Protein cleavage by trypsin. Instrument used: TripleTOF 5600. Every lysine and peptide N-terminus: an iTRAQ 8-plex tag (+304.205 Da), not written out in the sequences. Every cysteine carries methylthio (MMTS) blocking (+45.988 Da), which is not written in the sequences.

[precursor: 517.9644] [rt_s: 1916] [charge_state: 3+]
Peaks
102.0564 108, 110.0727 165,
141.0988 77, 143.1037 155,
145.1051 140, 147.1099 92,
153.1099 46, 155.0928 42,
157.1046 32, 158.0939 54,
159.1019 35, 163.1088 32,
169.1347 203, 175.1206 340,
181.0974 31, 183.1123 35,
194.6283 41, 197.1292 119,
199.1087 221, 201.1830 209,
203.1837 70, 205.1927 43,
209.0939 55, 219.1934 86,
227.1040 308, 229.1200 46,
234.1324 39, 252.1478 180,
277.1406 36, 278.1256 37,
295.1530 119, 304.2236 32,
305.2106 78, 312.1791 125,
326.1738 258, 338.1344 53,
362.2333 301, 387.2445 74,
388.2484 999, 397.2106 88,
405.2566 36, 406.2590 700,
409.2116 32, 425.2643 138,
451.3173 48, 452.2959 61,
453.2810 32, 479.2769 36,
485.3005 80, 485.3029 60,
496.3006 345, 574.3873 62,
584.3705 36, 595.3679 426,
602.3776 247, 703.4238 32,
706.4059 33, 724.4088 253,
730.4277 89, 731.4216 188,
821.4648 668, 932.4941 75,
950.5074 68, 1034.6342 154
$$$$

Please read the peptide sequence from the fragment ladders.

For precursor m/z 517.9644 and charge 3+: neutral mass 1550.871 Da.

In the y series, reading runs from the C-terminus and begins at water plus a proton (19.018):
y1 175.1206: +156.1028 = R
y2 312.1791: +137.0585 = H
y3 425.2643: +113.0852 = L/I
y4 496.3006: +71.0363 = A
y5 595.3679: +99.0673 = V
y6 724.4088: +129.0409 = E
y7 821.4648: +97.0560 = P
y8 950.5074: +129.0426 = E
Subtract the last y ion from the whole peptide (MH+): 601.37 = a gap, not read here

b ladder, read from the N-terminal end, beginning with a proton (1.007):
b1 406.2590: +405.2517 = T with the terminal +304.21
b3 602.3776: +196.1186 = a gap that could be P + V
b4 731.4216: +129.0440 = E

Partial sequence: T<gap 196.1186>EPEVALHR. L stands for leucine or isoleucine, which have the same mass.

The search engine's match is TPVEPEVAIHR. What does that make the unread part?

The gap of 196.1186 is PV, calculated 196.121.
Peptide mass: 1550.872 Da (calculated).

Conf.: almost certain, 99%
Fragment annotation: 102.0564 [Imm-E]; 110.0727 [Imm-H]; 158.0939 [y1-NH3]; 169.1347 [internal PV-CO]; 175.1206 [y1]; 197.1292 [internal PV]; 199.1087 [internal EP-CO]; 209.0939 [internal EP-H2O]; 227.1040 [internal EP]; 229.1200 [internal VE]; 295.1530 [y2-NH3]; 305.2106 [cleaved tag]; 312.1791 [y2]; 326.1738 [internal PVE]; 397.2106 [internal PEVA]; 406.2590 [b1]; 425.2643 [y3]; 479.2769 [y4-NH3]; 485.3029 [b2-H2O]; 496.3006 [y4]; 574.3873 [a3]; 584.3705 [b3-H2O]; 595.3679 [y5]; 602.3776 [b3]; 706.4059 [y6-H2O]; 724.4088 [y6]; 731.4216 [b4]; 821.4648 [y7]; 932.4941 [y8-H2O]; 950.5074 [y8]